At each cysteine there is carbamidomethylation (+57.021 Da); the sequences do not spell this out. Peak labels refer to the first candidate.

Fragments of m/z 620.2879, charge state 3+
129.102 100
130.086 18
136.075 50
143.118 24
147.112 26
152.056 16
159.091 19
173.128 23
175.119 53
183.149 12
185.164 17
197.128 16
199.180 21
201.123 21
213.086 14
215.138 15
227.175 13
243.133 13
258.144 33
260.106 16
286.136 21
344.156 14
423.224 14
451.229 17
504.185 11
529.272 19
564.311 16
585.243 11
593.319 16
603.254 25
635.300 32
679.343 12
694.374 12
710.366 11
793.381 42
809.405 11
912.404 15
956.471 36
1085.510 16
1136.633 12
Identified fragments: 147.112 -> y1 +K, 258.144 -> b2 +KE, 286.136 -> b5^2+ +EPS, 129.102 -> y1-H2O, 130.086 -> y1-NH3, 1085.510 -> y9-NH3
Likeliest peptide: KEEPSGEHMTELENTK
Match probability: 60%

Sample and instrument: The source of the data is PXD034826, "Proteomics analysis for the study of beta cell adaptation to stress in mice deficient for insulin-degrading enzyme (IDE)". Sampled organism(s): Mus musculus. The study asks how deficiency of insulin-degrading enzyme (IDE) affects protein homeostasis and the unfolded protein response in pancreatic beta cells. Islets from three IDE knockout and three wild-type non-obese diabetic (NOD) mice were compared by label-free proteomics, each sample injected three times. Experimental condition: strain: NOD; material: pancreatic islets. The digestion used trypsin. Mass spectrometer used: timsTOF. Peaks come from MaxQuant's processed lists, in which most multiply charged fragments are given as 1+.